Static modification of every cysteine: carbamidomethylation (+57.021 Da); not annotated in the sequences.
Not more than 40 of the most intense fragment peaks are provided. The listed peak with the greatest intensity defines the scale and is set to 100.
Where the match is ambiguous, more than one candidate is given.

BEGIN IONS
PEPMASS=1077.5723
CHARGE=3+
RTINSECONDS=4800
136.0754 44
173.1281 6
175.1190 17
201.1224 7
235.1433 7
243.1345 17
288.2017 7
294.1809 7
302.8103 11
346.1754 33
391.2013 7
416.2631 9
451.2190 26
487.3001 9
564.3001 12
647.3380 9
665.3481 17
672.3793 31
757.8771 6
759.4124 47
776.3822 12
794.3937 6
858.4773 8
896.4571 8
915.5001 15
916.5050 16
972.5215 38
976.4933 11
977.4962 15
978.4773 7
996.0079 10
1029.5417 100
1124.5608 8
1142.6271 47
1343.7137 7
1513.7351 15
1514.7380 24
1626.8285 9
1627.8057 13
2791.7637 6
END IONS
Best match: [-17.0265]-QPLELTETVEKFDIYVTVIGGGVSGQAGAIR
Confidence: 99%
Other contenders: none
Modified residues: cyclisation to pyroglutamate on the N-terminus | Monoisotopic mass: 3229.6871 Da | Error: +2.5 ppm | Bond coverage: 17 of 30
Peak assignments: 1029.5417 -> y12; 759.4124 -> y8; 1142.6271 -> y13; 136.0754 -> immonium Y; 972.5215 -> y11; 672.3793 -> y7; 451.2190 -> b4; 1514.7380 -> b13+i; 175.1190 -> y1; 665.3481 -> b6; 243.1345 -> internal LE; 916.5050 -> y10+i; 915.5001 -> y10; 1513.7351 -> b13; 564.3001 -> b5; 776.3822 -> b7-18; 976.4933 -> b9-18; 647.3380 -> b6-18; 487.3001 -> y5; 1626.8285 -> b14; 416.2631 -> y4; 858.4773 -> y9; 288.2017 -> y2; 201.1224 -> internal TV; 294.1809 -> a3; 794.3937 -> b7; 173.1281 -> internal TV-28

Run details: Digestion of the proteins employed trypsin.